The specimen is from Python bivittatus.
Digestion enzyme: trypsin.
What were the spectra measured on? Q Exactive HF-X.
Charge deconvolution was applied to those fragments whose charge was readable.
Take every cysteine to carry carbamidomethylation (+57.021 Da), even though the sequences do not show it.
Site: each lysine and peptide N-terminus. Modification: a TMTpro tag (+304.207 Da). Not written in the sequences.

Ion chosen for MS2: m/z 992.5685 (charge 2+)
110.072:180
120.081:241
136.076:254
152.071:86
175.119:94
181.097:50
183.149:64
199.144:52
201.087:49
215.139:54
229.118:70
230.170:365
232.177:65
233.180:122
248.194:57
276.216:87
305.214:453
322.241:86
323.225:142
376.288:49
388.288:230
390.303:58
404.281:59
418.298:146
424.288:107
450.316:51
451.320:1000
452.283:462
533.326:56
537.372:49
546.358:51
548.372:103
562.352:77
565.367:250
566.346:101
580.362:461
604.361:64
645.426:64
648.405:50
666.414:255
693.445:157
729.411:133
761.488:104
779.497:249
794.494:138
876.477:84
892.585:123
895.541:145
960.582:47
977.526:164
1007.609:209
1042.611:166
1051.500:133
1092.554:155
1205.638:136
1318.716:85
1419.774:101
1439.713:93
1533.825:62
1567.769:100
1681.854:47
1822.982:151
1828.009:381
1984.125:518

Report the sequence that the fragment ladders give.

The precursor at m/z 992.5685 with charge 2+ has a neutral mass of 1983.122 Da.

y series (read from the C-terminus; start 19.018, water plus a proton):
y1 451.320: +432.302 = K(+304.21)
y2 566.346: +115.026 = D
y3 729.411: +163.065 = Y
y4 876.477: +147.066 = F
y5 977.526: +101.049 = T
y6 1092.554: +115.028 = D
y7 1205.638: +113.084 = L/I
y8 1318.716: +113.078 = L/I
y9 1419.774: +101.058 = T
Gap from the last y ion to MH+: 564.36 = a gap (could be F + L/I, after taking off the terminal +304.21, in either order)

b ladder from the N-terminus, baseline proton = 1.007:
b1 452.283: +451.276 = F with the terminal +304.21
b2 565.367: +113.084 = L/I
b3 666.414: +101.047 = T
b4 779.497: +113.083 = L/I
b5 892.585: +113.088 = L/I
b6 1007.609: +115.024 = D
b? 1533.825: +526.216 = residues left unassigned
From the final b ion to the whole peptide (MH+ minus water): 432.29 = K(+304.21)

The matched sequence, FITLIDTFYDK, has a theoretical mass of 1983.121 Da. The ladders do not distinguish L from I.

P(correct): 0.99
Peaks accounted for:
* 451.320 = y1
* 1984.125 = precursor
* 452.283 = b1
* 305.214 = tag ion
* 666.414 = b3
* 136.076 = Y immonium
* 565.367 = b2
* 779.497 = b4
* 120.081 = F immonium
* 1007.609 = b6
* 977.526 = y5
* 1092.554 = y6
* 1205.638 = y7
* 729.411 = y3
* 892.585 = b5
* 424.288 = a1
* 761.488 = b4-H2O
* 1419.774 = y9
* 566.346 = y2
* 1318.716 = y8
* 876.477 = y4
* 229.118 = internal ID
* 1533.825 = b10
* 215.139 = internal IT
* 648.405 = b3-H2O
* 537.372 = a2